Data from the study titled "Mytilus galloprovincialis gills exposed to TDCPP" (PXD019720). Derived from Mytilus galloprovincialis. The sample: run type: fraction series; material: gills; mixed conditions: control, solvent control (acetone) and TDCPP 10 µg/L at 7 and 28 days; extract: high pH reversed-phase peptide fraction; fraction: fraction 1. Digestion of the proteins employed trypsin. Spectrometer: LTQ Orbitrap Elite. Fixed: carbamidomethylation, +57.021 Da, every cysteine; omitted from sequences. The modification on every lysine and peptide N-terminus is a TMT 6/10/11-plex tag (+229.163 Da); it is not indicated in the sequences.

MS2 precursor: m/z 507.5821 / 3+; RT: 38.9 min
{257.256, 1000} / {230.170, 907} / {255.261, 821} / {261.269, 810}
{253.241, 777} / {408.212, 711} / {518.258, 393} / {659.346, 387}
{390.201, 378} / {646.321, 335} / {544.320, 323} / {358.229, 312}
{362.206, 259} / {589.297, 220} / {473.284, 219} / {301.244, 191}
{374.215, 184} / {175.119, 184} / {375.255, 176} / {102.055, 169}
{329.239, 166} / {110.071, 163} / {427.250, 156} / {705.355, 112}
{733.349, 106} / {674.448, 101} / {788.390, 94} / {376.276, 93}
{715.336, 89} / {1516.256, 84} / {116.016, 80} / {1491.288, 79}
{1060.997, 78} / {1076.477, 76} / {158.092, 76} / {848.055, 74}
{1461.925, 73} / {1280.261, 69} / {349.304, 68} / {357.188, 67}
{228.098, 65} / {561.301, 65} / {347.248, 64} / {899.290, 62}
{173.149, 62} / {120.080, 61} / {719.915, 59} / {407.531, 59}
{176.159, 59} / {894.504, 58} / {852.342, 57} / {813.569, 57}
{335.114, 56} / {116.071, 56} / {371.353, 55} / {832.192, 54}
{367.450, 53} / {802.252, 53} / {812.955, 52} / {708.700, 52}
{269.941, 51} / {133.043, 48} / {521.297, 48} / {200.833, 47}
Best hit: QCAGSEDAVQAR
Probability correct: 99%
Mods: only the fixed ones
Formula: C57[13C]4H102N19[15N]O23S
Monoisotopic mass: 1519.7252 Da
Error: -0.5 ppm
Backbone bonds with an ion: 10 of 11
Order not shown by the fragments: Q10-A11
Ions assigned:
mz,ion
175.12,y1
374.22,y3
473.28,y4
544.32,y5
659.35,y6
788.39,y7
358.23,b1
518.26,b2
589.30,b3
646.32,b4
733.35,b5
158.09,y1-NH3
357.19,y3-NH3
715.34,b5-H2O
561.30,a3
705.36,a5
102.06,Imm-E
133.04,Imm-C(cam)
230.17,intact tag